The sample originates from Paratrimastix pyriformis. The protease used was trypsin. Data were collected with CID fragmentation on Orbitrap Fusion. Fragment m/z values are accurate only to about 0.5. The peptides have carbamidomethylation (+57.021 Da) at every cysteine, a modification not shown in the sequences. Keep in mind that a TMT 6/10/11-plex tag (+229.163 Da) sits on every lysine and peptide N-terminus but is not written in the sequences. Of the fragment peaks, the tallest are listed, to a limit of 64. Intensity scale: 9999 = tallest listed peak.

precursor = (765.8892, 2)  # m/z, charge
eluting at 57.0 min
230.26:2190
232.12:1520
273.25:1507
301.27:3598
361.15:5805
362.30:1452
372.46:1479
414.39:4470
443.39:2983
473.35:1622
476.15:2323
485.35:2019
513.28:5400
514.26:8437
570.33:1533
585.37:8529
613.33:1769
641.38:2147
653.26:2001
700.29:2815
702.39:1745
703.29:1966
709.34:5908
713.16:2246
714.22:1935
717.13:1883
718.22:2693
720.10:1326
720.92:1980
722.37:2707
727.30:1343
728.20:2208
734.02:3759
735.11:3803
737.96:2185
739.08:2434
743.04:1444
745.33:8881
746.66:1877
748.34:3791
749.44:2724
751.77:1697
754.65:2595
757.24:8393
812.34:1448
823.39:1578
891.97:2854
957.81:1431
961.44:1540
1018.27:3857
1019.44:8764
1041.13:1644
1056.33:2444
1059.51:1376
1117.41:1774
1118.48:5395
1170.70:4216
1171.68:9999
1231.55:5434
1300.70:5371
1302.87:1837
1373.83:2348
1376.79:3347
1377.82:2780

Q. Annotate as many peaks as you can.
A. 232.12 is y2 +GR, 361.15 is y3 +E, 476.15 is y4 +D, 961.44 is y11, 1018.27 is y12 +G, 1117.41 is y13 +V, 301.27 is b1 +A, 414.39 is b2 +L, 513.28 is b3 +V, 570.33 is b4 +G, 641.38 is b5 +A, 812.34 is b8 +GGG, 1170.70 is b12, 273.25 is a1, 485.35 is a3, 613.33 is a5, 757.24 is parent-H2O++, 362.30 is y3 isotope

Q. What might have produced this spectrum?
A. {"ALVGAGGGGGEDEGR": 0.99}